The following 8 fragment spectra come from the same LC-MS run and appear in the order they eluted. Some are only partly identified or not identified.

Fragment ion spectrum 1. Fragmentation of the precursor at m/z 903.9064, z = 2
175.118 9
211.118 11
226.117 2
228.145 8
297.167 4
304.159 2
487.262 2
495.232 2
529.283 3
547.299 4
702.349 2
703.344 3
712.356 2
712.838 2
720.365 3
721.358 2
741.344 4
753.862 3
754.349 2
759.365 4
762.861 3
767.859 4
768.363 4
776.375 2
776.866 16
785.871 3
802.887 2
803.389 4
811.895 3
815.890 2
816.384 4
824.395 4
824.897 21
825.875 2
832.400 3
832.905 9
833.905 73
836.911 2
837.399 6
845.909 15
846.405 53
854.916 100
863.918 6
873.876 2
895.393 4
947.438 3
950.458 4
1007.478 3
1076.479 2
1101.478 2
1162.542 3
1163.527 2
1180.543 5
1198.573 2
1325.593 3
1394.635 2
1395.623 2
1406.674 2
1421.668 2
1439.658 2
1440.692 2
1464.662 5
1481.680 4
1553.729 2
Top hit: ARSYIETETES(ph)RER
Probability: 95%
Other contenders: nothing close
Chemical formula: C70H116N23O31P
Calculated mass: 1805.7945 Da
Matched intensity: 39%
Cleavages seen: 6 of 13
Explained peaks:
y1 175.118
y2 304.159
b2 228.145
b6 720.365
b8 950.458
b10 1180.543
y4-H3PO4 529.283
y6-H3PO4 759.365
y8-H3PO4 2+ 495.232
y12-H3PO4 1481.680
y12-H3PO4 2+ 741.344
b2-NH3 211.118
b3-H2O 297.167
b6-H2O 702.349
b6-NH3 703.344
b10-H2O 1162.542
b10-NH3 1163.527
b13-H3PO4 2+ 767.859
precursor-H3PO4 2+ 854.916
precursor-NH3 2+ 895.393
b13-H3PO4 2+ isotope 768.363

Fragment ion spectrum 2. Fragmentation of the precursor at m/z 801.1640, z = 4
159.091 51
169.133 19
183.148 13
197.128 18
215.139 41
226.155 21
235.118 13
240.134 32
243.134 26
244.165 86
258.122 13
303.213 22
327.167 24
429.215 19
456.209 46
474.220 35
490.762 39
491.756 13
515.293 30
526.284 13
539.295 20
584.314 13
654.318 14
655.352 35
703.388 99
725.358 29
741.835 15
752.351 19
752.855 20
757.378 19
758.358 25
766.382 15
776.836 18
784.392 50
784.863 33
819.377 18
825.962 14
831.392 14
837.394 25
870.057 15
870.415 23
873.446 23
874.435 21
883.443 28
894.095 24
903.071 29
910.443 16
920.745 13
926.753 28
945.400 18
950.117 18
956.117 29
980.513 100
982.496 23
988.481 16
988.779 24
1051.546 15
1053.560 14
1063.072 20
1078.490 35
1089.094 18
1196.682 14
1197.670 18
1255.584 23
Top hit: ESKEPTQKPSPHPVKPLTAAPVEAS(ph)PDRK
Probability: 90%
Other contenders: nothing close
Chemical formula: C137H226N39O47P
Calculated mass: 3200.6231 Da
Matched intensity: 32%
Cleavages seen: 5 of 28
Explained peaks:
y2 303.213
y4 515.293
y9 1078.490
y14 2+ 766.382
b4 474.220
y5-H3PO4 584.314
y6-H3PO4 655.352
y7-H3PO4 784.392
y9-H3PO4 980.513
y9-H3PO4 2+ 490.762
y10-H3PO4 1051.546
y10-H3PO4 2+ 526.284
y14-H2O 2+ 757.378
b3-H2O 327.167
b4-H2O 456.209
b20-H2O 2+ 1053.560
int. AAP 240.134

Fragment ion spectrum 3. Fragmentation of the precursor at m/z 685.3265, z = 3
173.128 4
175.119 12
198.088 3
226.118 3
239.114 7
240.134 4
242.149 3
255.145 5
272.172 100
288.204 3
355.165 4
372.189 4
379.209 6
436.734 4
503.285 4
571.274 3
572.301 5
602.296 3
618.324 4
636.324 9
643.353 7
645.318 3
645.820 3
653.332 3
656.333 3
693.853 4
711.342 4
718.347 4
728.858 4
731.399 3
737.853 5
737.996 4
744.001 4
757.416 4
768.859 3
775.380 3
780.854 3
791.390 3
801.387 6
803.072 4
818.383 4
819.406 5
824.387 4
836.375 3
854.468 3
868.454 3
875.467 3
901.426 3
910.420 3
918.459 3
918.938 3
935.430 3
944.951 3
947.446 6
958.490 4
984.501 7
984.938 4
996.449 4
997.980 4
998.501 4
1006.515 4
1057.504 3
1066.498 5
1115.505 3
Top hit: IQQM(ox)QRAET(ph)RASTNAPR
Probability: 60%
Other contenders: IQQM(ox)QRAETRAS(ph)TNAPR (prob. 20%); IQQM(ox)QRAETRAST(ph)NAPR (prob. 10%)
Explained peaks (top candidate):
y1 175.119
y2 272.172
y8 2+ 436.734
b2 242.149
y2-NH3 255.145
y8-H2O 854.468
b11-H3PO4 2+ 656.333

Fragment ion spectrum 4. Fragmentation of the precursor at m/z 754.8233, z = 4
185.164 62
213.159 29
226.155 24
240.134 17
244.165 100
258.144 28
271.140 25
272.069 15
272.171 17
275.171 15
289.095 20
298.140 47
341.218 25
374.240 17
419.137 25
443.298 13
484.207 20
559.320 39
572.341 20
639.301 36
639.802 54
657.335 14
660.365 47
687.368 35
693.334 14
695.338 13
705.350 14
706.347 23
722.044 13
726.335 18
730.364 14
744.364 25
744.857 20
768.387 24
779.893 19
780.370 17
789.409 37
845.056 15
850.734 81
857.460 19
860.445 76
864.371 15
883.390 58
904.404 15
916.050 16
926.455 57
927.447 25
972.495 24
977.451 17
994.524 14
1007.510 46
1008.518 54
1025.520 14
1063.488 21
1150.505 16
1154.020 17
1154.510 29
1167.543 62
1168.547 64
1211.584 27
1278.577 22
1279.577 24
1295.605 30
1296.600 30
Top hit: AAQPPTETAES(ph)S(ph)QAEEEKDAVDEAKPK
Probability: 40%
Other contenders: AAQPPTET(ph)AES(ph)SQAEEEKDAVDEAKPK (prob. 20%); AAQPPTET(ph)AESS(ph)QAEEEKDAVDEAKPK (prob. 15%); AAQPPT(ph)ETAES(ph)SQAEEEKDAVDEAKPK (prob. 5%)
Explained peaks (top candidate):
y2 244.165
y4 443.298
y5 572.341
y6 687.368
y9 972.495
y13 2+ 744.364
y24 3+ 916.050
b3 271.140
b7 695.338
y2-H2O 226.155

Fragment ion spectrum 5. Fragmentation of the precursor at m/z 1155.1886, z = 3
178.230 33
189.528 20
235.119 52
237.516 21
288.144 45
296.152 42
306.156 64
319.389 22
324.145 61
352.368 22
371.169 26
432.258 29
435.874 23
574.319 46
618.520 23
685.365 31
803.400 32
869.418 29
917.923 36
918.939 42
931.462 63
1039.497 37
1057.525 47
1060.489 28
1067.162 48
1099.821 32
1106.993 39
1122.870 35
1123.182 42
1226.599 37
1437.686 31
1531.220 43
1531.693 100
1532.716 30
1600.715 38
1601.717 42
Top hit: APHWTSASLTEAAAHPHS(ph)PEMKDQGGAGEGLSR
Probability: 80%
Other contenders: nothing close
Explained peaks:
y4 432.258
y9 803.400
y10 931.462
b3 306.156
b31 2+ 1601.717
y29-H3PO4 2+ 1437.686
b3-H2O 288.144
b18-H3PO4 2+ 917.923

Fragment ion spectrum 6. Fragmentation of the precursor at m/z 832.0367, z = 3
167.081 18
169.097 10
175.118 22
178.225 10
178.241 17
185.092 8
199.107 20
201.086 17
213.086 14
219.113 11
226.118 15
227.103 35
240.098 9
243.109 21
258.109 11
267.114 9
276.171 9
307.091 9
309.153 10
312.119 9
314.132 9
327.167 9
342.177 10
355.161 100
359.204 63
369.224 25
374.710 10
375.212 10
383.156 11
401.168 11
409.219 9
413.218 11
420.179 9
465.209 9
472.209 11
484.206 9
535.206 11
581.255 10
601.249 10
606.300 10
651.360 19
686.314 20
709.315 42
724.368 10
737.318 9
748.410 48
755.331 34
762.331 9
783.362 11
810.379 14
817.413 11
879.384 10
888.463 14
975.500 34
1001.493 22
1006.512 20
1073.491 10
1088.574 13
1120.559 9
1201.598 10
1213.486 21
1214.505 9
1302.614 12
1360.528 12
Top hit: TSPDTTFAEPTC(cam)LSAS(ph)PPNAPPR
Probability: 90%
Other contenders: nothing close
Chemical formula: C103H161N28O40PS
Calculated mass: 2493.0883 Da
Matched intensity: 22%
Cleavages seen: 6 of 22
Explained peaks:
y1 175.118
y3 369.224
y6 651.360
y7 748.410
y7 2+ 374.710
y10 1073.491
b4 401.168
y8-H3PO4 2+ 409.219
y9-H3PO4 888.463
y10-H3PO4 975.500
y11-H3PO4 1088.574
b4-H2O 383.156
b5-H2O 484.206

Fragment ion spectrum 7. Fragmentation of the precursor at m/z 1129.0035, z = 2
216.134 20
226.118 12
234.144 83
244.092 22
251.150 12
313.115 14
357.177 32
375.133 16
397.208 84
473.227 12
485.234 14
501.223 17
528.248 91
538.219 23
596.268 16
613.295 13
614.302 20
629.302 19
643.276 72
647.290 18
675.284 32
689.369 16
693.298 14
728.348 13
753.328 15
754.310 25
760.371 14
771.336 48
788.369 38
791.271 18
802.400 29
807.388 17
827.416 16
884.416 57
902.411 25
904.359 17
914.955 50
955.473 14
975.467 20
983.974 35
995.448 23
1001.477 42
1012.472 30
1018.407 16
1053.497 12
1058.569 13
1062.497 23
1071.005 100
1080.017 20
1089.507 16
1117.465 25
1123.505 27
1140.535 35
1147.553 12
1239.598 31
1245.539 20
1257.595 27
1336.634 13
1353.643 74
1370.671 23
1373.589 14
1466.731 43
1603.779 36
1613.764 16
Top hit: SSSS(ph)PQHLNVQQLQDMYSK
Probability: 60%
Other contenders: SSS(ph)SPQHLNVQQLQDMYSK (prob. 25%); SS(ph)SSPQHLNVQQLQDMYSK (prob. 15%)
Explained peaks (top candidate):
y2 234.144
y3 397.208
y4 528.248
y5 643.276
y6 771.336
y7 884.416
y8 1012.472
y9 1140.535
y10 1239.598
y11 1353.643
y12 1466.731
y13 1603.779
y13 2+ 802.400
y15 2+ 914.955
b7 791.271
b8 904.359
b9 1018.407
b10 1117.465
b11 1245.539
b12 1373.589
y2-H2O 216.134
y6-H2O 753.328
y6-NH3 754.310
y8-NH3 995.448
y9-NH3 1123.505
y11-NH3 1336.634
b3-H2O 244.092
b7-H3PO4 693.298
b11-H3PO4 1147.553
precursor-H3PO4 2+ 1080.017
int. PQ 226.118
int. HL 251.150
int. LQD 357.177
int. QDM 375.133
int. QLQD 485.234
int. PQHLNV 689.369

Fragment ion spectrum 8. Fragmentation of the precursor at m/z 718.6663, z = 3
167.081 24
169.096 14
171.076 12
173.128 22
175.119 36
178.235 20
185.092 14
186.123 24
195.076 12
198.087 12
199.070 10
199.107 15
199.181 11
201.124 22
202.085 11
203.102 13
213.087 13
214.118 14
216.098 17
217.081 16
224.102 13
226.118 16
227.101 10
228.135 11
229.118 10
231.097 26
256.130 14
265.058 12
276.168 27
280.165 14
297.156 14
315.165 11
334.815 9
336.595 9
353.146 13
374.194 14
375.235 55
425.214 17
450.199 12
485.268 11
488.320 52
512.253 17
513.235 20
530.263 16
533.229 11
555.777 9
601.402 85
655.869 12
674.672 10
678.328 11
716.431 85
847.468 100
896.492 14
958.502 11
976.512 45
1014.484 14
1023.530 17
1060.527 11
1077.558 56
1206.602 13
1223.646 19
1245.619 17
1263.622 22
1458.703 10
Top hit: QSLNSPS(ph)PGETEMDLLVTR
Probability: 90%
Other contenders: QSLNS(ph)PSPGETEMDLLVTR (prob. 5%)
Chemical formula: C86H145N24O36PS
Calculated mass: 2152.9712 Da
Matched intensity: 66%
Cleavages seen: 12 of 18
Explained peaks (top candidate):
y1 175.119
y2 276.168
y3 375.235
y4 488.320
y5 601.402
y6 716.431
y7 847.468
y8 976.512
y9 1077.558
y10 1206.602
y11 1263.622
b2 216.098
y8-H2O 958.502
y9-NH3 1060.527
y11-H2O 1245.619
b2-H2O 198.087
b2-NH3 199.070
b4-H2O 425.214
b5-NH3 513.235
int. SP-H2O 167.081
int. SL-CO 173.128
int. SP 185.092
int. SL 201.124
int. ET-CO 203.102
int. ET-H2O 213.087
int. LN 228.135
int. DL 229.118
int. ET 231.097
int. PS(ph) 265.058
int. SLN-H2O 297.156
int. SLN 315.165

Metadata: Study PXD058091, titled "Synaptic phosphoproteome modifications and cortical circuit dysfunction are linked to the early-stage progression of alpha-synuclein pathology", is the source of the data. The sample derives from Mus musculus. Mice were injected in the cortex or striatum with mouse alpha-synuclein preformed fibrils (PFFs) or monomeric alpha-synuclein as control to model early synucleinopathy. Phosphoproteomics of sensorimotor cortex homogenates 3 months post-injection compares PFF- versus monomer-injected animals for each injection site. The sample: strain: C57; material: sensorimotor cortex homogenate; treatment: alpha-synuclein preformed fibrils; time: 3 months post-injection; extract: phosphopeptide enrichment (PolyMAC). Proteins were digested with trypsin. Fragmentation: HCD; instrument: Orbitrap Fusion Lumos.